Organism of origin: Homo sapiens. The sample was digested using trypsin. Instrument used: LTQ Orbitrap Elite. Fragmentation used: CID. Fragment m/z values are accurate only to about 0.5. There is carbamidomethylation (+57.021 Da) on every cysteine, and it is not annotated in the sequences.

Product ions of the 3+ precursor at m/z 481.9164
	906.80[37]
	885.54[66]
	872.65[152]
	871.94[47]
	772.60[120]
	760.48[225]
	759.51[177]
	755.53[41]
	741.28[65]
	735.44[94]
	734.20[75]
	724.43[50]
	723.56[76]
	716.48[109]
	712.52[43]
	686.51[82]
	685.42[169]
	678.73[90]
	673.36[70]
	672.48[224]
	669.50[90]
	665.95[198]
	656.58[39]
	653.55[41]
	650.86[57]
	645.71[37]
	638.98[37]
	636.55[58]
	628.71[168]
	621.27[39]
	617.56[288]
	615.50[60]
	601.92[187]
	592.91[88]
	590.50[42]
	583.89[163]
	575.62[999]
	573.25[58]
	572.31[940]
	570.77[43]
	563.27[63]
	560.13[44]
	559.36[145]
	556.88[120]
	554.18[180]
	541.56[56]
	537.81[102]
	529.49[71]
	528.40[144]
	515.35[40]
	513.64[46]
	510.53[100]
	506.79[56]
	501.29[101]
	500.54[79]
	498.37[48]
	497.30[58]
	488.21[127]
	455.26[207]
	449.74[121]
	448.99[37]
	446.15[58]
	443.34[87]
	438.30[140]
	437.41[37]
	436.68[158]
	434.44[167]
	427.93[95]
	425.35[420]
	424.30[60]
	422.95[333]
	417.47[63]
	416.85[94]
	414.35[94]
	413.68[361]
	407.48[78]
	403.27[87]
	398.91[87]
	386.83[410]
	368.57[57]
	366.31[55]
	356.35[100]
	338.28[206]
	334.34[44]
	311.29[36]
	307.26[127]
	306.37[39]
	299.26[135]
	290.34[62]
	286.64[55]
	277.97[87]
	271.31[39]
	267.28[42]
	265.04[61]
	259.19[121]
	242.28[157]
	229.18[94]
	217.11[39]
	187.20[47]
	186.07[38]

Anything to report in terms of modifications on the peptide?
Yes, oxidation on M9.

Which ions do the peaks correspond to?
338.28 = y2 +YR | 425.35 = y3 +S | 572.31 = y4 +M(ox) | 685.42 = y5 +I | 772.60 = y6 +S | 386.83 = y6(2+) | 885.54 = y7 +L | 443.34 = y7(2+) | 601.92 = y10(2+) +EGM | 665.95 = y11(2+) +K | 242.28 = b2 +LK | 559.36 = b5 +EGM | 672.48 = b6 +L | 759.51 = b7 +S | 872.65 = b8 +I | 510.53 = b9(2+) +M(ox) | 427.93 = b8-H2O(2+) | 573.25 = y4 iso1 | 673.36 = b6 iso1 | 686.51 = y5 iso1

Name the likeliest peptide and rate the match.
{"LKEGMLSIM(ox)SYR": "99%"}

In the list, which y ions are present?
y2, y3, y4, y5, y6, y7, y10 and y11.

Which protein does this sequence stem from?
Complement C5 (C5, P01031), residues 1049 to 1060.

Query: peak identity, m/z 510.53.
The ion b9(2+) accounts for m/z 510.53: the first 9 residues (LKEGMLSIM), charge 2+.